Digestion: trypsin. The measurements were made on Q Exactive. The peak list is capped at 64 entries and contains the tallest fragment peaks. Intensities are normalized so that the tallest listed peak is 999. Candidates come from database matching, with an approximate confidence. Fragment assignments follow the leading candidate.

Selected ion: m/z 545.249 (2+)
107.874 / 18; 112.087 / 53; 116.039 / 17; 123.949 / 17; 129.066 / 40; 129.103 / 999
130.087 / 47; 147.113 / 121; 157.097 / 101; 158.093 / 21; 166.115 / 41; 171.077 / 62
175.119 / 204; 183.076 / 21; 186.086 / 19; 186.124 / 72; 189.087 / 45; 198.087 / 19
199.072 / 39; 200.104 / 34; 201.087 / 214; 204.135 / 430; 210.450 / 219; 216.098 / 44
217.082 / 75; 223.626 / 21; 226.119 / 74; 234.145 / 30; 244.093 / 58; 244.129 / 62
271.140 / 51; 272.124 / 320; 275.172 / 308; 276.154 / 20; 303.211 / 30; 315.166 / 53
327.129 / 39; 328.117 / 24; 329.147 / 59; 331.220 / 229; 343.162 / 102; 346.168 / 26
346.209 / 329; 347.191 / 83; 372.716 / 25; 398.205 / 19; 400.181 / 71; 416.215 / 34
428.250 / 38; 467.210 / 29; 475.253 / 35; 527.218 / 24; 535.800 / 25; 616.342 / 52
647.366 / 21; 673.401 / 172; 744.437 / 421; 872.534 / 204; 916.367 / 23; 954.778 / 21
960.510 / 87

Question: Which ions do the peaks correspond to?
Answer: 175.12 y1, 331.22 y2, 467.21 y7++, 157.10 b2, 271.14 b3, 400.18 b4, 158.09 y1-NH3, 916.37 y7-NH3, 129.10 a2, 343.16 int(VNE), 112.09 R-NH3 immonium

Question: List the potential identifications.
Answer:
1. GVNEEDDRR - 98%

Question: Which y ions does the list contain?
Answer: y1, y2 and y7.

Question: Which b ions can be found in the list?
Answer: b2, b3 and b4.

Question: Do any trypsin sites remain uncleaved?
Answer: Missed sites: 1, after R8.